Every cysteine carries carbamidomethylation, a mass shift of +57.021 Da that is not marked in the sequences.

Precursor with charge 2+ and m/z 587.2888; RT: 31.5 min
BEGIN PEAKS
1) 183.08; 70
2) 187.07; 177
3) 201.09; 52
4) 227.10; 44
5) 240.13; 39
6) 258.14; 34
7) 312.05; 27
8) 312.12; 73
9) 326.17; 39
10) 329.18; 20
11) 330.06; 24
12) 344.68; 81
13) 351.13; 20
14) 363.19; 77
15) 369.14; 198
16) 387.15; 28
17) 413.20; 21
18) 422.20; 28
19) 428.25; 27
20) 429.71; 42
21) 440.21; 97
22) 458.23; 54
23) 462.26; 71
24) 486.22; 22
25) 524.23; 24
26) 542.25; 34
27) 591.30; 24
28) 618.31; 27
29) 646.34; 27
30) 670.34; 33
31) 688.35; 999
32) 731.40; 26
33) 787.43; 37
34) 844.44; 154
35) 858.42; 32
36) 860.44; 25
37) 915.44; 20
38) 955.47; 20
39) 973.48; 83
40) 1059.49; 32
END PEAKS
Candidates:
1. EAEGVPEVSEK	99%
Formula: C49H80N12O21 | Calculated monoisotopic mass: 1172.5561 Da | Share of listed intensity explained: 81% | Bond coverage: 7 of 10 | Observed mass: 1172.563 Da | Order not shown by the fragments: E1-A2, S9-K11
Annotation: 183.08: b2-18, 187.07: EG internal, 201.09: b2, 227.10: PE internal, 258.14: y2-18, 312.12: b3-18, 326.17: VPE internal, 344.68: y6^2+, 363.19: y3, 369.14: b4-18, 387.15: b4, 413.20: PEVS internal, 458.23: a5, 462.26: y4, 486.22: b5, 542.25: PEVSE internal, 591.30: y5, 670.34: y6-18, 688.35: y6, 844.44: y8, 955.47: y9-18, 973.48: y9

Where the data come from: Source species: Homo sapiens. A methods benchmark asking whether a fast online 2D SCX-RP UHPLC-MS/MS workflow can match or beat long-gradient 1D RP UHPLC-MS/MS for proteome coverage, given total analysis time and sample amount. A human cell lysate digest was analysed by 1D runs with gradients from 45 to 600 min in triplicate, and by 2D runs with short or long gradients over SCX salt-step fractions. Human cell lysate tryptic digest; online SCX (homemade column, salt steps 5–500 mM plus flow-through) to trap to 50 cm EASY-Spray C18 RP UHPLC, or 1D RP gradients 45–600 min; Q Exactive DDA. Conditions of this sample: run type: fraction series; material: cell lysate tryptic digest; method: 2D SCX-RP UHPLC-MS/MS, short gradients; fraction: SCX 5 mM salt step. The technique used to fragment the peptides was HCD.